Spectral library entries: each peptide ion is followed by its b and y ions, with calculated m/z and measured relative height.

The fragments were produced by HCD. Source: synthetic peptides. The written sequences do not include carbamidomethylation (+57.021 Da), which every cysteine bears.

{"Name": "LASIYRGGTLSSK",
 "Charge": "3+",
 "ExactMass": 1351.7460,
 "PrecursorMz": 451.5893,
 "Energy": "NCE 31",
 "peaks": [[147.113, 17, "y1+"], [185.128, 19, "b2+"], [234.145, 12, "y2+"], [272.160, 2, "b3+"], [321.177, 8, "y3+"], [434.261, 1, "y4+"], [484.762, 13, "y9++"], [535.309, 1, "y5+"], [541.304, 11, "y10++"], [584.820, 100, "y11++"], [620.338, 75, "y12++"], [649.352, 3, "y7+"], [805.453, 1, "y8+"], [919.500, 2, "b9+"], [968.516, 3, "y9+"]]}

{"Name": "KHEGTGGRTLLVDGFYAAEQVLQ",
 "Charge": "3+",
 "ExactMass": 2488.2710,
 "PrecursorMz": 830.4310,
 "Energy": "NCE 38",
 "peaks": [[147.076, 100, "y1+"], [260.160, 21, "y2+"], [266.161, 13, "b2+"], [575.820, 6, "b11++"], [625.354, 8, "b12++"], [682.868, 21, "b13++"], [711.378, 41, "b14++"], [784.913, 76, "b15++"], [866.444, 53, "b16++"], [901.963, 56, "b17++"], [937.481, 20, "b18++"], [1002.003, 18, "b19++"], [1066.032, 12, "b20++"]]}

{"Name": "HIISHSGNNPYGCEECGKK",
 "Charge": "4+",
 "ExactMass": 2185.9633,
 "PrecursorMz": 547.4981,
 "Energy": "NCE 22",
 "peaks": [[147.113, 3, "y1+"], [251.150, 12, "b2+"], [294.666, 26, "b5++"], [338.182, 9, "b6++"], [353.177, 4, "b10+++"], [423.714, 4, "b8++"], [455.691, 9, "y7++"], [480.736, 100, "b9++"], [484.202, 13, "y8++"], [492.260, 4, "y4+"], [529.262, 22, "b10++"], [610.794, 9, "b11++"], [614.260, 12, "y10++"], [639.305, 16, "b12++"], [646.281, 24, "y17+++"], [671.282, 3, "y11++"], [683.975, 16, "y18+++"], [719.320, 9, "b13++"], [750.345, 9, "y6+"], [756.814, 14, "y13++"], [800.330, 39, "y14++"], [910.376, 9, "y7+"], [967.397, 35, "y8+"]]}

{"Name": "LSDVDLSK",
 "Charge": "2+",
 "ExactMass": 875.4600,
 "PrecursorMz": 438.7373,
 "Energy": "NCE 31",
 "peaks": [[147.113, 24, "y1+"], [201.123, 29, "b2+"], [234.145, 22, "y2+"], [316.150, 3, "b3+"], [347.229, 13, "y3+"], [415.219, 2, "b4+"], [462.256, 18, "y4+"], [530.246, 6, "b5+"], [561.324, 21, "y5+"], [676.351, 52, "y6+"], [763.383, 100, "y7+"]]}

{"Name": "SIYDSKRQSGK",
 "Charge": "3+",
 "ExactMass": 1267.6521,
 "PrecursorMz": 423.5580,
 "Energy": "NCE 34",
 "peaks": [[147.113, 13, "y1+"], [201.123, 10, "b2+"], [204.134, 7, "y2+"], [291.166, 5, "y3+"], [352.214, 2, "y6++"], [395.730, 51, "y7++"], [419.225, 2, "y4+"], [453.244, 35, "y8++"], [534.775, 100, "y9++"], [575.326, 10, "y5+"], [591.317, 4, "y10++"], [703.421, 6, "y6+"], [790.453, 22, "y7+"], [905.480, 16, "y8+"], [1068.543, 1, "y9+"]]}

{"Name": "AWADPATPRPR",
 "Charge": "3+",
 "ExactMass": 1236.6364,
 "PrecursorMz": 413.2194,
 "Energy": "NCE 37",
 "peaks": [[175.119, 7, "y1+"], [258.124, 7, "b2+"], [263.166, 5, "y4++"], [272.172, 5, "y2+"], [313.690, 3, "y5++"], [329.161, 1, "b3+"], [349.209, 2, "y6++"], [397.735, 100, "y7++"], [428.273, 1, "y3+"], [455.249, 2, "y8++"], [490.767, 5, "y9++"], [525.326, 10, "y4+"], [583.807, 1, "y10++"], [626.373, 5, "y5+"], [697.410, 5, "y6+"], [794.463, 3, "y7+"]]}

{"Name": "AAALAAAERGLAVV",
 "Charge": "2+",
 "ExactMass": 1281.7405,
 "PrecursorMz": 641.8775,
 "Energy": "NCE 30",
 "peaks": [[118.086, 7, "y1+"], [143.081, 27, "b2+"], [214.119, 100, "b3+"], [217.155, 39, "y2+"], [288.192, 4, "y3+"], [327.203, 49, "b4+"], [398.240, 36, "b5+"], [441.743, 17, "b10++"], [469.277, 16, "b6+"], [498.285, 17, "b11++"], [533.804, 10, "b12++"], [540.314, 4, "b7+"], [614.398, 9, "y6+"], [669.357, 17, "b8+"], [743.441, 19, "y7+"], [814.478, 45, "y8+"], [825.458, 9, "b9+"], [882.479, 21, "b10+"], [885.515, 80, "y9+"], [956.552, 87, "y10+"], [995.563, 30, "b11+"], [1066.600, 80, "b12+"], [1069.636, 13, "y11+"], [1140.674, 6, "y12+"], [1165.669, 8, "b13+"]]}

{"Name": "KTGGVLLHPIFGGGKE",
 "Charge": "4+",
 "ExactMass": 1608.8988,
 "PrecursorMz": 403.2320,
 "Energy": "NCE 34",
 "peaks": [[148.060, 28, "y1+"], [167.092, 1, "y3++"], [195.603, 10, "y4++"], [224.114, 9, "y5++"], [230.150, 6, "b2+"], [276.155, 23, "y2+"], [287.171, 7, "b3+"], [297.648, 4, "y6++"], [333.177, 26, "y3+"], [344.193, 34, "b4+"], [390.198, 32, "y4+"], [402.716, 18, "y8++"], [403.748, 62, "b8++"], [443.261, 49, "b5+"], [447.220, 100, "y5+"], [452.274, 20, "b9++"], [471.246, 12, "y9++"], [488.289, 2, "b15+++"], [508.816, 21, "b10++"], [527.788, 2, "y10++"], [556.345, 18, "b6+"], [584.330, 1, "y11++"], [594.288, 71, "y6+"], [669.429, 43, "b7+"], [707.372, 15, "y7+"], [804.425, 38, "y8+"], [806.488, 32, "b8+"]]}

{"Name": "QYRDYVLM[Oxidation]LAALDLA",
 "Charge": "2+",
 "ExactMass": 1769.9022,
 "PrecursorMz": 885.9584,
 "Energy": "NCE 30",
 "peaks": [[203.139, 13, "y2+"], [318.166, 3, "y3+"], [431.250, 4, "y4+"], [469.740, 10, "b7++"], [543.258, 100, "b8++"], [599.800, 63, "b9++"], [635.318, 57, "b10++"], [670.837, 24, "b11++"], [784.893, 5, "b13++"], [825.389, 19, "b6+"], [938.473, 22, "b7+"], [1085.508, 26, "b8+"], [1198.593, 14, "b9+"], [1269.630, 16, "b10+"], [1340.667, 16, "b11+"], [1453.751, 3, "b12+"], [1568.778, 6, "b13+"]]}

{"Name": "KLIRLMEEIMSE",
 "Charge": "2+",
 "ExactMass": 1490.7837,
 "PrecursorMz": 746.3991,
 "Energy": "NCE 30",
 "peaks": [[148.060, 41, "y1+"], [235.092, 100, "y2+"], [242.186, 4, "b2+"], [366.133, 34, "y3+"], [442.773, 3, "b7++"], [479.217, 4, "y4+"], [507.294, 66, "b8++"], [511.371, 4, "b4+"], [563.836, 100, "b9++"], [624.456, 3, "b5+"], [629.357, 51, "b10++"], [672.873, 35, "b11++"], [755.496, 11, "b6+"], [884.539, 10, "b7+"], [1013.581, 53, "b8+"], [1126.665, 69, "b9+"], [1250.612, 7, "y10+"], [1257.706, 42, "b10+"], [1344.738, 4, "b11+"], [1363.696, 5, "y11+"]]}

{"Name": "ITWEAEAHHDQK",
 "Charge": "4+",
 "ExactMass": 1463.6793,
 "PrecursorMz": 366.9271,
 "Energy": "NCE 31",
 "peaks": [[147.113, 100, "y1+"], [215.139, 38, "b2+"], [264.132, 6, "y4++"], [275.171, 60, "y2+"], [332.662, 20, "y5++"], [368.180, 23, "y6++"], [390.198, 24, "y3+"], [432.702, 8, "y7++"], [468.220, 23, "y8++"], [527.257, 69, "y4+"], [530.261, 4, "b4+"], [532.741, 5, "y9++"], [664.316, 24, "y5+"], [735.353, 18, "y6+"], [864.396, 7, "y7+"], [935.433, 5, "y8+"]]}

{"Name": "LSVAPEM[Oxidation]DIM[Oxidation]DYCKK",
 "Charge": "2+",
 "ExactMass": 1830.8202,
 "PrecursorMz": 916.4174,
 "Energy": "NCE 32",
 "peaks": [[147.113, 8, "y1+"], [201.123, 17, "b2+"], [275.208, 13, "y2+"], [300.192, 29, "b3+"], [371.229, 17, "b4+"], [598.302, 22, "y4+"], [713.329, 16, "y5+"], [731.307, 100, "y11++"], [766.825, 29, "y12++"], [860.364, 18, "y6+"], [973.448, 13, "y7+"], [1088.475, 12, "y8+"], [1397.596, 46, "b12+"], [1461.606, 45, "y11+"]]}

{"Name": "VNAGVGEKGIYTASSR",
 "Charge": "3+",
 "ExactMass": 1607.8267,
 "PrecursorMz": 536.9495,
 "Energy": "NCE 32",
 "peaks": [[175.119, 4, "y1+"], [210.614, 1, "y4++"], [214.119, 51, "b2+"], [261.138, 1, "y5++"], [262.151, 3, "y2+"], [285.156, 11, "b3+"], [342.177, 9, "b4+"], [342.669, 2, "y6++"], [349.183, 12, "y3+"], [406.717, 1, "b9++"], [420.220, 22, "y4+"], [441.246, 3, "b5+"], [491.769, 22, "y9++"], [498.267, 1, "b6+"], [521.268, 36, "y5+"], [556.291, 2, "y10++"], [584.801, 43, "y11++"], [627.310, 1, "b7+"], [634.336, 20, "y12++"], [662.846, 62, "y13++"], [684.331, 49, "y6+"], [698.365, 100, "y14++"], [755.386, 55, "y15++"], [797.415, 9, "y7+"], [812.426, 4, "b9+"], [854.437, 52, "y8+"], [925.510, 4, "b10+"], [982.532, 12, "y9+"], [1111.574, 2, "y10+"], [1168.596, 9, "y11+"], [1267.664, 1, "y12+"], [1324.686, 1, "y13+"]]}

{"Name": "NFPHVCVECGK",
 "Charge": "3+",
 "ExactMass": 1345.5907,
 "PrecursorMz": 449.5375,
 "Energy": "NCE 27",
 "peaks": [[204.134, 12, "y2+"], [364.165, 26, "y3+"], [493.208, 21, "y4+"], [494.721, 32, "y8++"], [543.247, 100, "y9++"], [592.276, 13, "y5+"], [752.307, 23, "y6+"], [851.375, 27, "y7+"]]}